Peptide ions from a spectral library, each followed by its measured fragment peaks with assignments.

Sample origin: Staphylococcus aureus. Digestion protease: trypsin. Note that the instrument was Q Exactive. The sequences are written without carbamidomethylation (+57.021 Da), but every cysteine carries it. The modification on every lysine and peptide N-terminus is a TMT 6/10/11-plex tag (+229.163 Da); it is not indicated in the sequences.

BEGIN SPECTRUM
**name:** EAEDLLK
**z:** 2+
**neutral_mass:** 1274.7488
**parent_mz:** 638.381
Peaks
110.071 (20)
136.076 (40)
173.149 (58)
175.119 (23)
175.156 (33)
176.159 (66)
186.153 (40)
188.159 (69)
230.170 (784) [whole tag]
248.180 (27)
316.113 (35) [int AED]
331.217 (198) [a1]
359.212 (399) [b1]
376.275 (551) [y1]
402.255 (62) [a2]
430.249 (165) [b2]
489.359 (249) [y2]
515.302 (29)
531.297 (66) [a3]
559.291 (200) [b3]
576.318 (21)
602.338 (50)
602.443 (502) [y3]
674.318 (1000) [b4]
717.470 (191) [y4]
759.407 (51) [a5]
787.402 (434) [b5]
828.499 (22) [y5-H2O]
846.512 (115) [y5]
872.491 (52) [a6]
900.485 (294) [b6]
917.550 (275) [y6]
918.491 (85)
1028.582 (27)
1046.591 (145)
1099.620 (23)
1100.607 (81)
1103.615 (64)
1117.628 (338)
1257.743 (97)
END SPECTRUM
ID confidence: almost certain, 99%

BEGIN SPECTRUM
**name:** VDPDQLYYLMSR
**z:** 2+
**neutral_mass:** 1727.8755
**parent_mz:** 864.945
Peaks
136.076 (330) [imm Y]
173.092 (179)
175.119 (183) [y1]
188.160 (45)
230.170 (633) [whole tag]
233.128 (94)
245.124 (70) [y2-NH3]
261.123 (144)
277.155 (45) [int LY]
286.176 (119)
301.244 (245) [a1]
329.238 (223) [b1]
341.145 (94) [int PDQ]
372.281 (74)
374.207 (58)
376.276 (61)
444.265 (1000) [b2]
454.230 (51) [int PDQL]
463.308 (62)
577.350 (91)
656.345 (215) [b4]
669.338 (51) [y5]
706.393 (89)
784.403 (211) [b5]
832.399 (48) [y6]
853.461 (129)
897.488 (199) [b6]
924.498 (162)
1037.583 (59)
1056.525 (49) [y8-NH3]
1060.552 (129) [b7]
1073.545 (250) [y8]
1223.616 (58) [b8]
1268.613 (51)
1285.625 (506) [y10]
1297.698 (126)
1400.652 (46) [y11]
1401.654 (104)
1571.761 (112)
1711.874 (49)
END SPECTRUM
ID confidence: almost certain, 99%

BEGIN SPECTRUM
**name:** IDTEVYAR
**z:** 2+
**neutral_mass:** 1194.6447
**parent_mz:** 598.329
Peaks
110.072 (496)
112.087 (157) [imm R-NH3]
136.076 (883) [imm Y]
155.118 (148)
158.092 (223) [y1-NH3]
165.102 (162)
175.119 (855) [y1]
182.129 (177)
187.144 (714)
193.097 (147)
200.139 (325)
215.139 (144)
225.098 (127)
228.134 (100)
230.170 (1000) [whole tag]
248.180 (698)
315.259 (271) [a1]
343.254 (543) [b1]
392.192 (116) [y3-NH3]
458.281 (310) [b2]
508.288 (190) [y4]
532.376 (606)
539.257 (174)
635.407 (164)
642.402 (168)
688.371 (504) [b4]
690.410 (152)
702.320 (383)
722.439 (114)
738.378 (275) [y6]
740.450 (275)
750.434 (401)
768.446 (160)
787.440 (322) [b5]
801.388 (157)
854.406 (240)
951.507 (215)
964.451 (113)
967.488 (126)
1038.521 (363)
END SPECTRUM
ID confidence: almost certain, 99%